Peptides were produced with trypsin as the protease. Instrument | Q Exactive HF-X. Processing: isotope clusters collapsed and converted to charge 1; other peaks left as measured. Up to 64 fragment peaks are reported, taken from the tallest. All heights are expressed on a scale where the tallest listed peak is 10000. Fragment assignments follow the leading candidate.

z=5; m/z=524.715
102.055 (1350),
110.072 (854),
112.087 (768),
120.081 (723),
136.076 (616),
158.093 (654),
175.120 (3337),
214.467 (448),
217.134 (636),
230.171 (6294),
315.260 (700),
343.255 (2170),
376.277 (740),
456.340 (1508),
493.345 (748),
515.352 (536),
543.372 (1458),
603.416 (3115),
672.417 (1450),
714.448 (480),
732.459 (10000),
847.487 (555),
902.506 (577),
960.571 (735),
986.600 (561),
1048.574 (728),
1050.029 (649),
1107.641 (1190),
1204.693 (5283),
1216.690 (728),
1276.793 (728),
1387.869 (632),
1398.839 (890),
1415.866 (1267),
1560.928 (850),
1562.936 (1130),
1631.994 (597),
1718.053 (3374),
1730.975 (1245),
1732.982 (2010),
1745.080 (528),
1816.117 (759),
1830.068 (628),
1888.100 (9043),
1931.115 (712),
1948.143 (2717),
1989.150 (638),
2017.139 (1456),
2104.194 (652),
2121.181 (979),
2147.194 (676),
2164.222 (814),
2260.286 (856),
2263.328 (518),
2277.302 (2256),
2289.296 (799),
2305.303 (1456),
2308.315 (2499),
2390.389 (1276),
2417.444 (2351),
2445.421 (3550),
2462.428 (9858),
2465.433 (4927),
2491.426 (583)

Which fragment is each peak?
732.459 y4
1888.100 b12
230.171 cleaved tag
1204.693 y8
2445.421 b15
1718.053 y10
175.120 y1
603.416 y3
1948.143 y12
2417.444 a15
2277.302 y15
343.255 b1
456.340 b2
543.372 b3
2017.139 b13
672.417 b4
102.055 imm(E)
1415.866 b8
1107.641 y7
1398.839 b8-NH3
2260.286 y15-NH3
2164.222 y14
112.087 imm(R-NH3)
960.571 y6
120.081 imm(F)
1931.115 y12-NH3
315.260 a1
2147.194 y14-NH3
158.093 y1-NH3
1989.150 a13
1387.869 a8
1830.068 y11-NH3
902.506 b6
847.487 y5
515.352 y2-NH3
714.448 y4-H2O

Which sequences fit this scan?
[TMT6plex]-LLSETEK[TMT6plex]RPFIDEAK[TMT6plex]R
Probability: 0.99
Not ruled out: -

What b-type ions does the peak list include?
b1, b2, b3, b4, b6, b8, b12, b13 and b15.

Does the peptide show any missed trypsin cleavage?
2 skipped, after K7 and K15.

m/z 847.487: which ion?
m/z 847.487 corresponds to y5, i.e. the last 5 residues (DEAKR), charge 1+.